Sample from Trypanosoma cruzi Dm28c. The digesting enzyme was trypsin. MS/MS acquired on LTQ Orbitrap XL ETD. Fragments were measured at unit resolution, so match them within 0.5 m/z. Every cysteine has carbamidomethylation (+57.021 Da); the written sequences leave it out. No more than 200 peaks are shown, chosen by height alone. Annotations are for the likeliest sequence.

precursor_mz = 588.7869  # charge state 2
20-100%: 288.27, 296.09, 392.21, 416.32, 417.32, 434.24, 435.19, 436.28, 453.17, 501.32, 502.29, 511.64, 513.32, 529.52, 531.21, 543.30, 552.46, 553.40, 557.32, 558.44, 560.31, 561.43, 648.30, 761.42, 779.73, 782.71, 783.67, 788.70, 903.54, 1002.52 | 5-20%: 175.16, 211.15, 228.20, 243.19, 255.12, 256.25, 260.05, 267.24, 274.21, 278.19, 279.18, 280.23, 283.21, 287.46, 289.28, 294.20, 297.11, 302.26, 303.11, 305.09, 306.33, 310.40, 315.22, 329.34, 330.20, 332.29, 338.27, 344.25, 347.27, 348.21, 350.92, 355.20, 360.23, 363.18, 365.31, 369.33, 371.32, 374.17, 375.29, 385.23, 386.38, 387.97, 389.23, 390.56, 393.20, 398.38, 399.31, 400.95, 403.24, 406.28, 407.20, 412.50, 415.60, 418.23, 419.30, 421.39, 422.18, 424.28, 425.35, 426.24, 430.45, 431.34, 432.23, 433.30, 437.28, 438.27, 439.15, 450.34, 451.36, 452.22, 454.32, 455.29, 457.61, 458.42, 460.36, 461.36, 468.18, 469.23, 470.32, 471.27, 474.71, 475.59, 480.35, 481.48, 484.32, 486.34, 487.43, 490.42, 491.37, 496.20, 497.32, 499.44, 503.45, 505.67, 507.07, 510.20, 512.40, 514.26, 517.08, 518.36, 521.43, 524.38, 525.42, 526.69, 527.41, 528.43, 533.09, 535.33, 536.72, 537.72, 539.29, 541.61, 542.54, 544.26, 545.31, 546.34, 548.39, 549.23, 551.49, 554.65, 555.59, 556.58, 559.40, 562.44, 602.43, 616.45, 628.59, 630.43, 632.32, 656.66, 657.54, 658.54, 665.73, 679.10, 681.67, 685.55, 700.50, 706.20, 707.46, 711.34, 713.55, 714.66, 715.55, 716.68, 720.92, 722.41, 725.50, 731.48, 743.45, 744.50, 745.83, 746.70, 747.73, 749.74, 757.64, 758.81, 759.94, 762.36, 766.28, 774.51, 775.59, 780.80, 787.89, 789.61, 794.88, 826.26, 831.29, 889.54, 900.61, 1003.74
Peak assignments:
288.27,y2
416.32,y3
529.52,y4
903.54,y7
274.21,b3
389.23,b4
549.23,b5
648.30,b6
761.42,b7
1002.52,b9
175.16,y1 or a2
417.32,y3 M+1
762.36,b7 M+1
Assignment: (fo)-SSADCVLQLR 80% or SS(fo)ADCVLQLR 10% or other 10%
Protein: Uncharacterized protein (TCDM_04668, V5BG30) | Precursor neutral mass: 1175.559 Da